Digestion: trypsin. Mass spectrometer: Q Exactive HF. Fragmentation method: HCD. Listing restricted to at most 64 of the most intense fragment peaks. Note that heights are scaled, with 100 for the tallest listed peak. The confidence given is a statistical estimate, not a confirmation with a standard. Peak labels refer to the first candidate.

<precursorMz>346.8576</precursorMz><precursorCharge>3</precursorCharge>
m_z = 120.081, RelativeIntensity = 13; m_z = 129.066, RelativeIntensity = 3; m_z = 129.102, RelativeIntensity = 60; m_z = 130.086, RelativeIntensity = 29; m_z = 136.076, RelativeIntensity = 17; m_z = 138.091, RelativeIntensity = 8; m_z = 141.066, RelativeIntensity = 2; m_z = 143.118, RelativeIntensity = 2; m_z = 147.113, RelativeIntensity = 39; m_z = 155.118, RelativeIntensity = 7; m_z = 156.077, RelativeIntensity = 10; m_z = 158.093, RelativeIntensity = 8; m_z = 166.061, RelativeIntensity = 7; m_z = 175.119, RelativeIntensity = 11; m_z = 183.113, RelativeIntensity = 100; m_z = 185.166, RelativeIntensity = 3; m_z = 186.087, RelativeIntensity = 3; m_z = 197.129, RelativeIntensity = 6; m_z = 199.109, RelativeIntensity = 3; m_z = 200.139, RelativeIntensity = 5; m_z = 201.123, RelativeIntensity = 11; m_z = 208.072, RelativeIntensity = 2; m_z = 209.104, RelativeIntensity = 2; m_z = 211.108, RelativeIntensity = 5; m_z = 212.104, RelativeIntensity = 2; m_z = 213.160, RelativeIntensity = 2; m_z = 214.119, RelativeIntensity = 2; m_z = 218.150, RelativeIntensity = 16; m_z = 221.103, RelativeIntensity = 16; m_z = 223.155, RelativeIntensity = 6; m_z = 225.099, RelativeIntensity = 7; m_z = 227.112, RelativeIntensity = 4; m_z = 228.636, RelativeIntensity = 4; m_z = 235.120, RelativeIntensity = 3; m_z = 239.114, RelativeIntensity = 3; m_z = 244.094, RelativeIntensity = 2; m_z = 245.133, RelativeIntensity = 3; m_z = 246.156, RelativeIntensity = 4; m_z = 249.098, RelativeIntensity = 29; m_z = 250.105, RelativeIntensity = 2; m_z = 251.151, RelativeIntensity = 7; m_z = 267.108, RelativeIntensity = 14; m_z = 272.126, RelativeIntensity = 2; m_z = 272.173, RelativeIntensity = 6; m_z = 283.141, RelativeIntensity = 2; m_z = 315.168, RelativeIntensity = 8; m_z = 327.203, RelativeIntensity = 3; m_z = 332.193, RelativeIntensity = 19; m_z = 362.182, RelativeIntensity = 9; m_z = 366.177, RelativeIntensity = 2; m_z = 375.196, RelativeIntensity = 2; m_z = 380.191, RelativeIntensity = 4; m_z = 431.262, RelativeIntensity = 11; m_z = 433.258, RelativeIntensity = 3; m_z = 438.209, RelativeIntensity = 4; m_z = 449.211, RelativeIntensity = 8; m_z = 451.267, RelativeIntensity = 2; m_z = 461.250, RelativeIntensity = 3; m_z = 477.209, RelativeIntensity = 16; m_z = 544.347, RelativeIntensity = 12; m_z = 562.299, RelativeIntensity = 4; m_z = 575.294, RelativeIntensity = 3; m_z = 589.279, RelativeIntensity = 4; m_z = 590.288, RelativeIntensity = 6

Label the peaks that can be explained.
129.102 → y(1)-H2O
130.086 → y(1)-NH3
147.113 → y(1)
200.139 → y(2)-H2O
201.123 → a(2)
211.108 → b(2)-H2O
218.150 → y(2)
315.168 → y(3)-NH3
327.203 → int. LVN
332.193 → y(3)
362.182 → int. EHL-H2O
366.177 → int. VEH
380.191 → int. EHL
431.262 → y(4)
477.209 → b(4)-H2O
544.347 → y(5)
590.288 → b(5)-H2O

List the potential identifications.
EVEHLVNAK (very high)

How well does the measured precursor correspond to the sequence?
Calculated m/z 346.8575 implies an error of +0.4 ppm.

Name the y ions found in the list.
y1, y2, y3, y4 and y5.

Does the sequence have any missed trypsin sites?
There are none.